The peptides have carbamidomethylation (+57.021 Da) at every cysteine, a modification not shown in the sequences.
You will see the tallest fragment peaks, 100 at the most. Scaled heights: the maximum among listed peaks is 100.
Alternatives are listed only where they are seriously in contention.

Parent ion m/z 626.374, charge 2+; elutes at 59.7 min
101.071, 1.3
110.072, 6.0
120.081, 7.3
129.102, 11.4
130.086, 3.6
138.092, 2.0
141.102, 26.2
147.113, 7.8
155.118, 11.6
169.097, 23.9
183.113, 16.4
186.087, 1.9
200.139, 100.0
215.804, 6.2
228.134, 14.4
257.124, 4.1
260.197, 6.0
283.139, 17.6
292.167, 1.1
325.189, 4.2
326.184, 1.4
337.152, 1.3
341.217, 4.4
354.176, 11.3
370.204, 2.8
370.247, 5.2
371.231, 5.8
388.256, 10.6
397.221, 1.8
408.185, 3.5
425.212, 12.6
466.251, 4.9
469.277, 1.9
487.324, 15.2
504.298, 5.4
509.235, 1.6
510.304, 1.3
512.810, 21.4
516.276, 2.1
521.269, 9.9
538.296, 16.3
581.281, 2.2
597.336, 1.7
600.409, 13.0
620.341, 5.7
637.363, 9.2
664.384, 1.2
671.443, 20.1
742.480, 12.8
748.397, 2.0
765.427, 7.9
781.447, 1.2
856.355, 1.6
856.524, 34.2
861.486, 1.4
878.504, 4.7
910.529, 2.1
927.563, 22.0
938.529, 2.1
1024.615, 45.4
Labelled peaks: imm(Q) 101.071, y1-H2O+ 129.102, y1-NH3+ 130.086, int(PA-CO) 141.102, y1+ 147.113, int(PA) 169.097, int(AN) 186.087, a2+ 200.139, b2+ 228.134, int(ANA) 257.124, y2+ 260.197, int(PAN) 283.139, b3+ 325.189, int(LVQ) 341.217, int(PANA) 354.176, y3-H2O+ 370.247, y3-NH3+ 371.231, y3+ 388.256, int(PANAA) 425.212, y4+ 487.324, y10-NH3++ 504.298, y10++ 512.810, int(PANAAL) 538.296, y5+ 600.409, y6+ 671.443, y7+ 742.480, b8-NH3+ 748.397, b8+ 765.427, y8+ 856.524, y9-NH3+ 910.529, y9+ 927.563, y10+ 1024.615
Shortlist: {"NLPANAALVQLK": "99%"}
Mods: none
Formula: C56H98N16O16
Monoisotopic mass: 1250.7347 Da
Matched intensity: 81%
Bond coverage: 10 of 11
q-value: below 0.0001
Stretches of unproven order: N1-L2

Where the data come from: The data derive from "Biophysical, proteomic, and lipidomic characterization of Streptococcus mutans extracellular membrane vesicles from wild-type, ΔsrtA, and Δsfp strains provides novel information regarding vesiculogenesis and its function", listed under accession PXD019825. This one is from Streptococcus mutans serotype C. Experimental condition: material: cytoplasmic membrane; medium: Terleckyj defined medium; genotype: sfp deletion. Proteins were proteolysed with trypsin. The peptides were measured on Q Exactive HF.